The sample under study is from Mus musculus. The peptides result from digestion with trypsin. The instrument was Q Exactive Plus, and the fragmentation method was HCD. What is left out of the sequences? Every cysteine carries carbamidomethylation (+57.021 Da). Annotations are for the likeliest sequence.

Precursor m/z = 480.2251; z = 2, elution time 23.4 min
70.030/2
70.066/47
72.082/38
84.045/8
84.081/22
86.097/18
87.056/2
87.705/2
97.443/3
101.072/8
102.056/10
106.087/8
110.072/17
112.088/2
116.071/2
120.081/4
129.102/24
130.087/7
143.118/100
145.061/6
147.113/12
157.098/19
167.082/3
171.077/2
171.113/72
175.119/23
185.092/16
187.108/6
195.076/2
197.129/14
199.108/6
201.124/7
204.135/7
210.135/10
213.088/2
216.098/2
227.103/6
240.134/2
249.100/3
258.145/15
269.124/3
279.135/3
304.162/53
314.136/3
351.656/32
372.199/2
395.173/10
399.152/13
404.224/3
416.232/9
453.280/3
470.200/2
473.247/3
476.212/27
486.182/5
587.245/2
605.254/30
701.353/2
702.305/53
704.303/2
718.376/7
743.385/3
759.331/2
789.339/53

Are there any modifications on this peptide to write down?
Negative.

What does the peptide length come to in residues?
It has 9 residues.

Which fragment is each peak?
[(70.066, "imm. P"), (72.082, "imm. V"), (84.045, "imm. E-H2O"), (102.056, "imm. E"), (112.088, "imm. R-NH3"), (143.118, "a_2"), (157.098, "internal-SP-CO"), (167.082, "internal-SP-H2O"), (171.113, "b_2"), (175.119, "y_1"), (185.092, "internal-SP"), (187.108, "internal-VS"), (199.108, "internal-PE-CO"), (227.103, "internal-PE"), (240.134, "b_3-H2O"), (258.145, "b_3"), (304.162, "y_2"), (314.136, "internal-SPE"), (351.656, "y_6^2"), (395.173, "y_7^2"), (399.152, "internal-PEGD"), (476.212, "y_4"), (587.245, "y_5-H2O"), (605.254, "y_5"), (702.305, "y_6"), (789.339, "y_7")]

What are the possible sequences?
AVSPEGDER, confident, 99%

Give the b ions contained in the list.
b2 and b3.

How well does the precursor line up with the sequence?
The theoretical value, m/z 480.2251, yields a relative error of +0.1 ppm.

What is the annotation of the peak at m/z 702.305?
The peak at m/z 702.305 is y_6: the last 6 residues (PEGDER), charge 1+.